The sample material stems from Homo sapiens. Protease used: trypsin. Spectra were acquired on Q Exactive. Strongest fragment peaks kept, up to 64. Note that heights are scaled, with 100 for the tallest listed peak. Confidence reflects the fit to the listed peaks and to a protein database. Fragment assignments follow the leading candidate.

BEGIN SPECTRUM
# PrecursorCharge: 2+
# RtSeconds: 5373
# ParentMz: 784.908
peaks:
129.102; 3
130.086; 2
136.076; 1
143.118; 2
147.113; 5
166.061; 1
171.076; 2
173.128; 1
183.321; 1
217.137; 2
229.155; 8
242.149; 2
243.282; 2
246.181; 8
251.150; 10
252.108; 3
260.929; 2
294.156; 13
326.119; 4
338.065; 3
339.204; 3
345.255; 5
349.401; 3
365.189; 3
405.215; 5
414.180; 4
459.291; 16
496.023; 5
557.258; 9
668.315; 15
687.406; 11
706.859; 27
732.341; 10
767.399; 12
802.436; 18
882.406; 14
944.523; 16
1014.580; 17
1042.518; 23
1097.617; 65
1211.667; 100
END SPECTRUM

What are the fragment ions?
{"147.113": "y1", "246.181": "y2", "345.255": "y3", "459.291": "y4", "687.406": "y6", "802.436": "y7", "1014.580": "y9", "706.859": "y12^2+", "294.156": "b2", "668.315": "b5", "767.399": "b6", "882.406": "b7", "130.086": "y1-NH3", "229.155": "y2-NH3", "1097.617": "y10-CH4SO", "1211.667": "y11-CH4SO", "129.102": "a1"}

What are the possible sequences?
[+43.0058]-LHNM[+15.9949]IVDLDNVVK
Assignment confidence: 0.90

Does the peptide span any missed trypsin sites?
Zero missed sites.

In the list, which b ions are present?
b2, b5, b6 and b7.

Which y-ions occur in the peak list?
y1, y2, y3, y4, y6, y7, y9 and y12.